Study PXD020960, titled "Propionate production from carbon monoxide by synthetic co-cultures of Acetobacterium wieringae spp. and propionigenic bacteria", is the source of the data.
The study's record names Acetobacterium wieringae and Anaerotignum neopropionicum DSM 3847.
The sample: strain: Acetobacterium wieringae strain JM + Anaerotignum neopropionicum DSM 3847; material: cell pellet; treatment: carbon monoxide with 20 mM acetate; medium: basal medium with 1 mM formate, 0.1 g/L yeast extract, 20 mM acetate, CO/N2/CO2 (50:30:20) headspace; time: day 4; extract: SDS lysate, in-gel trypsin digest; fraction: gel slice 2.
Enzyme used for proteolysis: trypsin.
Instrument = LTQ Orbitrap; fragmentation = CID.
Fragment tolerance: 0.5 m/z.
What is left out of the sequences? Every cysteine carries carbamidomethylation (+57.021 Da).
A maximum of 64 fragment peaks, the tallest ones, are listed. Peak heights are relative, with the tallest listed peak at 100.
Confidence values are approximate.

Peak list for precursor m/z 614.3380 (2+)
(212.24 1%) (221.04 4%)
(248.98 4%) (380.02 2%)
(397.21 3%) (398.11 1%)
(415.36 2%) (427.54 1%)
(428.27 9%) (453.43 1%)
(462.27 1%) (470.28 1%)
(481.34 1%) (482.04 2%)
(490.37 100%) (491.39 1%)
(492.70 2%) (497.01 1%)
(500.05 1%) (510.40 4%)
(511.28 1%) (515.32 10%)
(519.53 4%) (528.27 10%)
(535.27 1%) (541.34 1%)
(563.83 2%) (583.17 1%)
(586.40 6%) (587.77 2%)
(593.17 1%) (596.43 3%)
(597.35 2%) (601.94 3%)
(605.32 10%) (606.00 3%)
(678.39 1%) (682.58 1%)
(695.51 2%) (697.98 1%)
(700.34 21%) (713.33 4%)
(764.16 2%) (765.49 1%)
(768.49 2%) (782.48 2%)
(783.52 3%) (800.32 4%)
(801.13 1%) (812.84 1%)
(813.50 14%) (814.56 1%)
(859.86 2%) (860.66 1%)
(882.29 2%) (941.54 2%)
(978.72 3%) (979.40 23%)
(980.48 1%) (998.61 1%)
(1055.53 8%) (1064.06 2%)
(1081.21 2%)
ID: TAGGQINASPLAK (very high)
Backbone bonds with an ion: 7 of 12
Source protein: Dihydrolipoamide acetyltransferase component of pyruvate dehydrogenase complex (FXB42_03970, A0A5D0WTI9)
Residues: 113-125
Protein's organism: Acetobacterium wieringae
Observed mass: 1226.661 Da
Annotated peaks:
(212.24 1%)(?) (221.04 4%)(?)
(248.98 4%)(?) (380.02 2%)(?)
(397.21 3%)(b5-H2O) (398.11 1%)(?)
(415.36 2%)(b5) (427.54 1%)(?)
(428.27 9%)(y4) (453.43 1%)(?)
(462.27 1%)(?) (470.28 1%)(?)
(481.34 1%)(?) (482.04 2%)(?)
(490.37 100%)(?) (491.39 1%)(?)
(492.70 2%)(?) (497.01 1%)(?)
(500.05 1%)(?) (510.40 4%)(b6-H2O)
(511.28 1%)(?) (515.32 10%)(y5)
(519.53 4%)(?) (528.27 10%)(b6)
(535.27 1%)(?) (541.34 1%)(?)
(563.83 2%)(?) (583.17 1%)(?)
(586.40 6%)(y6) (587.77 2%)(?)
(593.17 1%)(?) (596.43 3%)(?)
(597.35 2%)(?) (601.94 3%)(?)
(605.32 10%)(precursor-H2O²⁺) (606.00 3%)(?)
(678.39 1%)(?) (682.58 1%)(?)
(695.51 2%)(?) (697.98 1%)(?)
(700.34 21%)(y7) (713.33 4%)(b8)
(764.16 2%)(?) (765.49 1%)(?)
(768.49 2%)(?) (782.48 2%)(b9-H2O)
(783.52 3%)(?) (800.32 4%)(b9)
(801.13 1%)(b9 13C) (812.84 1%)(?)
(813.50 14%)(y8) (814.56 1%)(y8 13C)
(859.86 2%)(?) (860.66 1%)(?)
(882.29 2%)(?) (941.54 2%)(y9)
(978.72 3%)(?) (979.40 23%)(?)
(980.48 1%)(?) (998.61 1%)(?)
(1055.53 8%)(y11) (1064.06 2%)(?)
(1081.21 2%)(?)